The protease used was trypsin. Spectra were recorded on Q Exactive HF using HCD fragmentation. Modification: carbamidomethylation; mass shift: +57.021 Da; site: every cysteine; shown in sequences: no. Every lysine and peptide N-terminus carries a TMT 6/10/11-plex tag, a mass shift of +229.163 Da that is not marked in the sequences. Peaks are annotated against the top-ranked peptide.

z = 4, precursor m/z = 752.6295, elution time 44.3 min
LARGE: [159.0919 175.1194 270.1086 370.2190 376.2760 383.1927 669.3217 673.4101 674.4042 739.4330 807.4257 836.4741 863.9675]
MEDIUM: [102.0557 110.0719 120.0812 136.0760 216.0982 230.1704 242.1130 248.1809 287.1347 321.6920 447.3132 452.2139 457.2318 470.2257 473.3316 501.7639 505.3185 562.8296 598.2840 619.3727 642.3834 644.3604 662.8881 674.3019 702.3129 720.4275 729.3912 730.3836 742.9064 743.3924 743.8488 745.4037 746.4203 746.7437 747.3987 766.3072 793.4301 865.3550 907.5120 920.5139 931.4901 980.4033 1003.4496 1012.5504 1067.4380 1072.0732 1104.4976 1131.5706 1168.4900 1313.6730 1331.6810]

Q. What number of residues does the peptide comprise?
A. Residues: 21.

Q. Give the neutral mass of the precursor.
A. From (m/z − 1.00728) × 4 we get 3006.489 Da.

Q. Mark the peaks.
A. y1 (175.1194), y6 (766.3072), y8 (980.4033), y9 (1067.4380), y10 (1168.4900), b5²⁺ (562.8296), b6²⁺ (619.3727), b7²⁺ (662.8881), b8²⁺ (742.9064), b9²⁺ (807.4257), b10²⁺ (863.9675), b11²⁺ (920.5139), b14²⁺ (1072.0732), y9-CH4SO (1003.4496), y10-CH4SO (1104.4976), immonium E (102.0557), immonium Y (136.0760), intact tag (230.1704)

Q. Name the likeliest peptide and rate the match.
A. YKYPNISCELLTSDVSQM(ox)NDR 0.99
Apparently also in the isolation window: SGAQATWAELSWPHEK, 3+, precursor 752.73. Ions: y1 (376.2760), y2 (505.3185), y3 (642.3834), b5 (644.3604), y4 (739.4330), b6 (745.4037), b7 (931.4901), y6 (1012.5504), b9 (1131.5706), b11 (1331.6810)